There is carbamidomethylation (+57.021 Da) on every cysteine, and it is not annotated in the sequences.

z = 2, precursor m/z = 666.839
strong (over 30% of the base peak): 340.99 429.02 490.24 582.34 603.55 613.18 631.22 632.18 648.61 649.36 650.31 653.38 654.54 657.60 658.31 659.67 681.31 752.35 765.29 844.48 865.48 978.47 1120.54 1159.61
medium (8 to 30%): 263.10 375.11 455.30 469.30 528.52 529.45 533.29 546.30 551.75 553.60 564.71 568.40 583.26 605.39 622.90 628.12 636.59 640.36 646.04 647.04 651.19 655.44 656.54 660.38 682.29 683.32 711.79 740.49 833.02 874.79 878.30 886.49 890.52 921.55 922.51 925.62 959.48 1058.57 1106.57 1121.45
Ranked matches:
1. IVELLDDLCDK	probable, 90%
Molecular formula: C57H97N13O21S | Monoisotopic mass: 1331.6643 Da | Explained intensity: 15% | Backbone bonds with an ion: 4 of 10 | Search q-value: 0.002 | Observed mass: 1331.663 Da | Order not shown by the fragments: I1-V2, E3-L4, D7-K11
Ions assigned: y5 (650.31), y6 +D (765.29), y7 +L (878.30), y9 +EL (1120.54), b4 (455.30), b5 +L (568.40), b6 +D (683.32), precursor-H2O(2+) (657.60), y9 isotope (1121.45)

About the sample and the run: The sample was digested using trypsin. Tandem mass spectra were obtained by CID. Low-resolution MS/MS; allow 0.5 m/z on fragment masses.